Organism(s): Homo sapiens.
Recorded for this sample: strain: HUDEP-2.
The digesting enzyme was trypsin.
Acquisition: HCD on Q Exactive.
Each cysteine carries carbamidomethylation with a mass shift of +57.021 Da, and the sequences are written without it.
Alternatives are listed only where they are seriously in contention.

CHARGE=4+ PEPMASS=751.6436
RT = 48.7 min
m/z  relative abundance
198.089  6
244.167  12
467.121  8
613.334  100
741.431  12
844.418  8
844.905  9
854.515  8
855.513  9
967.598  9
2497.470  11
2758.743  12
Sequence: SAAGAAALALTVDLPPASSEARNSAFGFQGR [60%]
Measured neutral mass: 3002.545 Da
Annotated peaks: b8 613.334